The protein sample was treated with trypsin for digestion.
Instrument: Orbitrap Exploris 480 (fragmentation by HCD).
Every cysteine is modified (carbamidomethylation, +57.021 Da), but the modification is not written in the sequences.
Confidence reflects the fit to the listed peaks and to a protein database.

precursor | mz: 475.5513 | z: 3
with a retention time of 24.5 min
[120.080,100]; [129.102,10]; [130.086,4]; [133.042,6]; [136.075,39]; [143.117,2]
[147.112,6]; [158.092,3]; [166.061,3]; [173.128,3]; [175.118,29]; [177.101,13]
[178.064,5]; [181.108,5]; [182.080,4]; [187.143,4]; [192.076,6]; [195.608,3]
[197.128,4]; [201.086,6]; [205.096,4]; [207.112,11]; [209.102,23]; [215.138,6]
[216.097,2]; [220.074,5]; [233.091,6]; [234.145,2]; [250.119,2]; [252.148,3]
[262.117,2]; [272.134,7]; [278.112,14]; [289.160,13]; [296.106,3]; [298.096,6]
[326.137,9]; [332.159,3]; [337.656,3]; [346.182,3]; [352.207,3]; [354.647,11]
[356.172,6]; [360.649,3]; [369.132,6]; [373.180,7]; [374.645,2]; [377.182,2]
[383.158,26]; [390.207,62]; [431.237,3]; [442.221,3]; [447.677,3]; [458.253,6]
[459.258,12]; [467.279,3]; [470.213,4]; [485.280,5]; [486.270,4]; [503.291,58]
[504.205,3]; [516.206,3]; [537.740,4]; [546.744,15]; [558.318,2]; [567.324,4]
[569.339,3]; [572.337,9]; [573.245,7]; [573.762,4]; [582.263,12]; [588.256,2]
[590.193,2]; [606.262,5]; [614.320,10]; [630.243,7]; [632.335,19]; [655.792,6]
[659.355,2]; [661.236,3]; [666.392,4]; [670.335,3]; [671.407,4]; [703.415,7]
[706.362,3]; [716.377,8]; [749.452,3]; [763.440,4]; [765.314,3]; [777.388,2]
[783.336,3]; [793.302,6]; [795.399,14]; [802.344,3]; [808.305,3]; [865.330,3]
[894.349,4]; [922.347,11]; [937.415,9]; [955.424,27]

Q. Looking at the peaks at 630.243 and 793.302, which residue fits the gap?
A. For a gap of 163.059, the match is tyrosine (Y), with residue mass 163.063.

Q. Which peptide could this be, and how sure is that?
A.
  GGFAHCYELTNR: 0.99

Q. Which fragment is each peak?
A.
120.080	imm(F)
133.042	imm(C(cam))
136.075	imm(Y)
158.092	y1-NH3+
175.118	y1+
177.101	int. GF-CO
181.108	int. AH-CO
187.143	int. LT-CO
195.608	y3++
197.128	int. LT-H2O
205.096	int. GF
209.102	int. AH
215.138	int. LT
216.097	int. TN
252.148	y4++
262.117	b3+
272.134	y2-NH3+
289.160	y2+
298.096	int. HC
356.172	int. FAH
369.132	int. AHC
373.180	y3-NH3+
390.207	y3+
442.221	a5+
470.213	b5+
485.280	y4-H2O+
486.270	y4-NH3+
503.291	y4+
537.740	y8-H2O++
546.744	y8++
582.263	y9++
614.320	y5-H2O+
630.243	b6+
632.335	y5+
655.792	y10++
765.314	a7+
777.388	y6-H2O+
793.302	b7+
795.399	y6+
894.349	a8+
922.347	b8+
937.415	y7-H2O+
955.424	y7+

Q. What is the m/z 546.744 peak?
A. m/z 546.744 is identified as y8++, representing the last 8 residues (HCYELTNR), charge 2+.

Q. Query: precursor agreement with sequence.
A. Calculated m/z: 475.5507; error: +1.3 ppm.

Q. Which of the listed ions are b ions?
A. b3, b5, b6, b7 and b8.